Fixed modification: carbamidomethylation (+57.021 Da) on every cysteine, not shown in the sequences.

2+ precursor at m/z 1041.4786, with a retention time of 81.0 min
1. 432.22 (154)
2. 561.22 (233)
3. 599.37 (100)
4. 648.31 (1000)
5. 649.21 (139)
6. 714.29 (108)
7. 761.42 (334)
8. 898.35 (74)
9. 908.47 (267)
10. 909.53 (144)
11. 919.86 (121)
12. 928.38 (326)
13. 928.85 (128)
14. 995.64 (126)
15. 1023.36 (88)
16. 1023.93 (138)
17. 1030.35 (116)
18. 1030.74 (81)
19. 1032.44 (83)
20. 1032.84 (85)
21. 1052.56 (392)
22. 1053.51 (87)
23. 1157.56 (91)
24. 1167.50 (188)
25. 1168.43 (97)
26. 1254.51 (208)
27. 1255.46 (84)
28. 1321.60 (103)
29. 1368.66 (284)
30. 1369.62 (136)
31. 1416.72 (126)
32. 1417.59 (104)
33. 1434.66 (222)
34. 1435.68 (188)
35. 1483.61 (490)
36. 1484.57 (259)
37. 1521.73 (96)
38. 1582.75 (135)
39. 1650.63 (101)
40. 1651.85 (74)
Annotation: 432.22 [y3 +EQR], 561.22 [y4 +E], 648.31 [y5 +S], 761.42 [y6 +L], 908.47 [y7 +F], 995.64 [y8 +S], 1052.56 [y9 +G], 1167.50 [y10 +D], 1254.51 [y11 +S], 1368.66 [y12 +N], 1483.61 [y13 +D], 1582.75 [y14 +V], 928.38 [y17++ +SGE], 599.37 [b6], 714.29 [b7 +D], 1030.35 [b10 +NSD], 1321.60 [b13 +GSF], 1434.66 [b14 +L], 1521.73 [b15 +S], 1650.63 [b16 +E], 898.35 [b9-NH3], 1157.56 [b12-NH3], 1416.72 [b14-H2O], 1032.44 [p-H2O++], 649.21 [y5 iso1], 909.53 [y7 iso1], 1053.51 [y9 iso1], 1168.43 [y10 iso1], 1255.46 [y11 iso1], 1369.62 [y12 iso1], 1417.59 [b14-H2O iso1], 1435.68 [b14 iso1], 1484.57 [y13 iso1]
Candidate peptides:
- LISGEVDNSDGSFLSEEQR - 99%
Modified residues: none
Precursor error: -5.9 ppm
Explained intensity: 90%
Cleavages seen: 13 of 18
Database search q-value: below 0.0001
From protein: Ferredoxin (AB1Y20_009259, A0AB34K067)
Taxon: Prymnesium parvum
Order not shown by the fragments: S3-E5, E17-R19

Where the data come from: This sample is of Prymnesium parvum origin. Sample details: strain: 12B1; material: lyophilized cell pellet; extract: tryptic peptides (urea/SDS lysate). Peptides were produced with trypsin as the protease. MS/MS on Orbitrap Fusion, fragmentation by CID. Fragment m/z values are accurate only to about 0.5.